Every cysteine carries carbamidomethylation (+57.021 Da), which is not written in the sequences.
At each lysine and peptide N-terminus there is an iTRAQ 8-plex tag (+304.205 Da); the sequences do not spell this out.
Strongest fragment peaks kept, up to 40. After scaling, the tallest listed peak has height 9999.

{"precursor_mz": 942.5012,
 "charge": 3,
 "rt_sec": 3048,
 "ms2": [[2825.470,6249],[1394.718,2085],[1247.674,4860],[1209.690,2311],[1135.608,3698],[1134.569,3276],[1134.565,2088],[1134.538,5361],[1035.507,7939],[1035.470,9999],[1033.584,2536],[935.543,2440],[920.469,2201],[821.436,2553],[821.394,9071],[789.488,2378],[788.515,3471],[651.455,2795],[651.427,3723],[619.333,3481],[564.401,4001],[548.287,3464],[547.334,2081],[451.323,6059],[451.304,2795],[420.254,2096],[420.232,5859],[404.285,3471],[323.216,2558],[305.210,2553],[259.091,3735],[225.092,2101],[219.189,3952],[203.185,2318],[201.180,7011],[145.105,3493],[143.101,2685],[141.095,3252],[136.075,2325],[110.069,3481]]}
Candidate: DQASDVDVLLADADGTFHSIK
Conf.: 99%
Close rivals: none found
Modified residues: only the fixed ones
Cleavages seen: 11 of 20
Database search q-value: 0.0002
Precursor neutral mass: 2824.482 Da
Residues the ladder does not order: Q2-A3, S4-D5, L9-A11, D12-T16, F17-H18
Matched peaks: b5 at 821.39; b7 at 1035.51; precursor at 2825.47; y1 at 451.32; b1 at 420.23; y2 at 564.40; y3 at 651.43; immonium H at 110.07; b3 at 619.33; whole tag at 305.21; y5 at 935.54; b6 at 920.47; b8 at 1134.57; y10 at 1394.72

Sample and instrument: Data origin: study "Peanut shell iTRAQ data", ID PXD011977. The specimen is from Arachis hypogaea. The sample: run type: fraction series; material: shell; extract: high-pH reversed-phase peptide fraction; itraq channels: mixed treatment conditions. Protein cleavage by trypsin. The instrument used was TripleTOF 5600.